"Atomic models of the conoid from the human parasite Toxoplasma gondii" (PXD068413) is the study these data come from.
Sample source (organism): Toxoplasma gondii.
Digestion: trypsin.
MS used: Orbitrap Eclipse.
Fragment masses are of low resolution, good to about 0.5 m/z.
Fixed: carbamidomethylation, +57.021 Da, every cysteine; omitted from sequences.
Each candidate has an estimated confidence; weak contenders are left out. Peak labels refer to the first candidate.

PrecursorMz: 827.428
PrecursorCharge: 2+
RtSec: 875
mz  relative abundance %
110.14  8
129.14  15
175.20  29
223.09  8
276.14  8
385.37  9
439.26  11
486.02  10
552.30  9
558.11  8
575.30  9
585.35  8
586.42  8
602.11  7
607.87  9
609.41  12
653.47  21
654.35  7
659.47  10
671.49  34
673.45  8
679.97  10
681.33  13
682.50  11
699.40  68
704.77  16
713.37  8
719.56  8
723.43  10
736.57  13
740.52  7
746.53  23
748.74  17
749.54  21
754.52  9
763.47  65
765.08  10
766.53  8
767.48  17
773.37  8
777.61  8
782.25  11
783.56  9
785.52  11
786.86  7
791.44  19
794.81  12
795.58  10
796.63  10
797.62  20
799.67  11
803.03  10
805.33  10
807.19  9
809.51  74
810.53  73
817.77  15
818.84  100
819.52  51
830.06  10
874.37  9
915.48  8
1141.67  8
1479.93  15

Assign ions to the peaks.
129.14  a1
175.20  y1
385.37  b3
749.54  y13^2
818.84  precursor-18^2
915.48  y8
1141.67  y10
1479.93  b13

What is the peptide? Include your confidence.
- RVEQPEAVACNPKR	high, 98%